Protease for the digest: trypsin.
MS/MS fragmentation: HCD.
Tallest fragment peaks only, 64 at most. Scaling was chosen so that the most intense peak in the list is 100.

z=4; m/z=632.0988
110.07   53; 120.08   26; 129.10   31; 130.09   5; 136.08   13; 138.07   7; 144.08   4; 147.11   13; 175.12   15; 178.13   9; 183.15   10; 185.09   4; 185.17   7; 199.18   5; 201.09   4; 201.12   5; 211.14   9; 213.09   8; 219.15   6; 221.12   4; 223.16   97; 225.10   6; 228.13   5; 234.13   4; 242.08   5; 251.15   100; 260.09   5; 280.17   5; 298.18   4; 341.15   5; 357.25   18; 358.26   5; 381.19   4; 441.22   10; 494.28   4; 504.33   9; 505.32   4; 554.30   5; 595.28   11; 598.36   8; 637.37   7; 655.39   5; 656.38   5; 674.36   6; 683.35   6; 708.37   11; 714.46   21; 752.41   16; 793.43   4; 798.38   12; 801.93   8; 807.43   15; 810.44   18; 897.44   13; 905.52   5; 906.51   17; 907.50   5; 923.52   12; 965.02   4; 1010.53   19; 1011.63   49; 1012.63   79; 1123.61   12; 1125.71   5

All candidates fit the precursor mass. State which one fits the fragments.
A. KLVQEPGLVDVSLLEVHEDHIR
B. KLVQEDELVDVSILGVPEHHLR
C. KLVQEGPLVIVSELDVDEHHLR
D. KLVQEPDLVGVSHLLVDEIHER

KLVQEPDLVGVSHLLVDEIHER, labeled D. b and y ions matched in the spectrum: 4 for A, 2 for B, 4 for C and 15 for D.

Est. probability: 0.99
Assigned peaks:
y1	175.12
y3	441.22
y3++	221.12
y4	554.30
y5	683.35
y6	798.38
y7	897.44
y8	1010.53
y9	1123.61
y11++	674.36
y13++	752.41
y14++	801.93
b5	598.36
b7	810.44
b8	923.52
y14-NH3++	793.43
b8-H2O	905.52
internal GVSH	381.19
imm. H	110.07